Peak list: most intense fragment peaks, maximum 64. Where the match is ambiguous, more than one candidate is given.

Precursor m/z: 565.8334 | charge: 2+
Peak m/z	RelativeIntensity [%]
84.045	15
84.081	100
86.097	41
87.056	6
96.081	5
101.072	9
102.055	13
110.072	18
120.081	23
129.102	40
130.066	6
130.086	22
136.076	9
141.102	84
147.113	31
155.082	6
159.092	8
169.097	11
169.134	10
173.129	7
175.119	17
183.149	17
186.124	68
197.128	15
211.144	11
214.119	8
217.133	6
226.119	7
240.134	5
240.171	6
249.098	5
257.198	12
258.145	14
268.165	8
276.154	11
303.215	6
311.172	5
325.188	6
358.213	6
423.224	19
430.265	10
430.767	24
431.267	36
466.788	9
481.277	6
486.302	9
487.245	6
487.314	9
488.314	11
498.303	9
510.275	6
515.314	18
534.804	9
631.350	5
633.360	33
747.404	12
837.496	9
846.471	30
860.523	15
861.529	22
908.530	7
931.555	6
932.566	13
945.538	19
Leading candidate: [+57.0215]-KVVNPLFEK (medium) or K[+57.0215]VVNPLFEK (very low)
Localization is not certain.
From protein: Large ribosomal subunit protein eL8 (RPL7A, P62424)
Location: 26-34
Species: Homo sapiens
Precursor neutral mass: 1129.652 Da
Fragment annotation, taking the likeliest candidate: 84.081 imm(K-NH3); 186.124 b1; 86.097 imm(L/I); 129.102 y1-H2O; 633.360 y5; 147.113 y1; 846.471 y7; 120.081 imm(F); 130.086 y1-NH3; 423.224 y3; 945.538 y8; 84.045 imm(E-H2O); 258.145 y2-H2O; 102.055 imm(E); 747.404 y6; 257.198 a2; 276.154 y2; 498.303 b4; 837.496 b7-H2O; 268.165 b2-NH3; 358.213 int(PLF); 481.277 b4-NH3; 87.056 imm(N); 325.188 int(NPL); 311.172 int(VNP)

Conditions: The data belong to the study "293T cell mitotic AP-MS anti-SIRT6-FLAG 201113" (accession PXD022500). Sample species: Homo sapiens. Proteolysis: trypsin. Instrument used: Q Exactive HF. Fragmentation used: HCD.